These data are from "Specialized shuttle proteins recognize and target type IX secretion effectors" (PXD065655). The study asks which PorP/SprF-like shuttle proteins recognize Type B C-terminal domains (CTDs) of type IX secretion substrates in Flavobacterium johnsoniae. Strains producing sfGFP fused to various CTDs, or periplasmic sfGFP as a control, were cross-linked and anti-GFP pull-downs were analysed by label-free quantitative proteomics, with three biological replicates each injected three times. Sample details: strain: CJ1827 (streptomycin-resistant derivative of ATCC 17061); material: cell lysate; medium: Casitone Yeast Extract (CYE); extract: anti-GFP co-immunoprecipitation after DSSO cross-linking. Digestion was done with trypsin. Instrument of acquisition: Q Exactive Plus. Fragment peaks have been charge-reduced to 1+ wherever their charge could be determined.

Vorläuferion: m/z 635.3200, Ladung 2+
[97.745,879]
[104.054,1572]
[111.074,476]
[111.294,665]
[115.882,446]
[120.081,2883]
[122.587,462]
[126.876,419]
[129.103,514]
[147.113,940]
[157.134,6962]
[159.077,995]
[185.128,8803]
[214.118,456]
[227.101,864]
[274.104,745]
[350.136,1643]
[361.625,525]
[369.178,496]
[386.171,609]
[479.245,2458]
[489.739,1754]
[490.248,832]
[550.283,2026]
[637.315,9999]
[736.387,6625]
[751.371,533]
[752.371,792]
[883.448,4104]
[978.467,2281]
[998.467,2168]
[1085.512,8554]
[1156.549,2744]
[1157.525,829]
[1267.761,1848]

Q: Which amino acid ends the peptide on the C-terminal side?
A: K, lysine.

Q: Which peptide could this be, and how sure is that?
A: {"LASDFVSAGSTSK": "high"}

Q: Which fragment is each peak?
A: 637.315 y7, 185.128 b2, 1085.512 y11, 157.134 a2, 736.387 y8, 883.448 y9, 120.081 imm F, 1156.549 y12, 479.245 y5, 550.283 y6, 350.136 internal SDF, 159.077 internal AS, 147.113 y1, 274.104 internal ASD, 129.103 y1-18, 369.178 b4-18

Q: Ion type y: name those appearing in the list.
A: y1, y5, y6, y7, y8, y9, y11 and y12.

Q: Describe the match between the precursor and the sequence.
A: Theoretical m/z 635.3197; mass error +0.5 ppm.

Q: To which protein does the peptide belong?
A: Uncharacterized protein (SAMN05444388_103183, A0A1M5KRD3), residues 71 to 83.

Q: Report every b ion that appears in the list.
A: b2.